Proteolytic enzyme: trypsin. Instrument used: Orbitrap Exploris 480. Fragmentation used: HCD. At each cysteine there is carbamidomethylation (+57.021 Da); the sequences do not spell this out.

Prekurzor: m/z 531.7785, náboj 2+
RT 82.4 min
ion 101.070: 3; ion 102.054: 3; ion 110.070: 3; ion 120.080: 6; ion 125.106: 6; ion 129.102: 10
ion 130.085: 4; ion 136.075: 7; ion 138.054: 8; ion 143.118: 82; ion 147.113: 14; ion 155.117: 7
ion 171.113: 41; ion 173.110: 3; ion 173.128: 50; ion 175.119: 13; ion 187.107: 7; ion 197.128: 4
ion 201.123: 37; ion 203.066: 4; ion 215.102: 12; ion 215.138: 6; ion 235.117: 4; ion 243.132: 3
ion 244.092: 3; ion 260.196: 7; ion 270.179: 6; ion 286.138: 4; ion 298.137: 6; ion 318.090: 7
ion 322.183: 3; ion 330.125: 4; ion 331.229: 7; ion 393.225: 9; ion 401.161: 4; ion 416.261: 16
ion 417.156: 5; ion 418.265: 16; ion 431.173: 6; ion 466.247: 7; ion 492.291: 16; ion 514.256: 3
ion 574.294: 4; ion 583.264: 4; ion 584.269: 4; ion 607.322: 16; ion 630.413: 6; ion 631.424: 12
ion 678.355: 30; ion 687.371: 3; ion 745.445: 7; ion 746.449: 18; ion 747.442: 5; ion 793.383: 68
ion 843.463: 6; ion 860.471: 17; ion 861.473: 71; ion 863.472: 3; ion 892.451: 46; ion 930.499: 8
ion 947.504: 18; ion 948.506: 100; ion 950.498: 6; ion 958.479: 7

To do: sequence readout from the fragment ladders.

Neutral precursor mass: 1061.542 Da, from m/z 531.7785 at charge 2+.

Here is the y series, read from the C-terminus and starting from water plus a proton (19.018):
y1 175.119: +156.101 = R
y2 322.183: +147.064 = F
y3 393.225: +71.042 = A
y4 492.291: +99.066 = V
y5 607.322: +115.031 = D
y6 678.355: +71.033 = A
y7 793.383: +115.028 = D
y8 892.451: +99.068 = V
Subtracting the last y ion from MH+: 170.10 = a gap consistent with A + V, or G + L/I

b ions read from the N-terminal end; the starting point is a proton (1.007):
b2 171.113: +170.106 = a gap consistent with A + V, or G + L/I
b3 270.179: +99.066 = V

Partial sequence: [gap 170.106]VDADVAFR.

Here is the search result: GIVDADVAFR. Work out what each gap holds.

- GI: calculated 170.106, observed 170.106
The peptide's calculated mass is 1061.551 Da.

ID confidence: good, 90%
What each peak is: 175.119 -> y(1); 322.183 -> y(2); 393.225 -> y(3); 492.291 -> y(4); 607.322 -> y(5); 678.355 -> y(6); 793.383 -> y(7); 892.451 -> y(8); 171.113 -> b(2); 270.179 -> b(3); 143.118 -> a(2); 286.138 -> int(VDA); 120.080 -> imm. F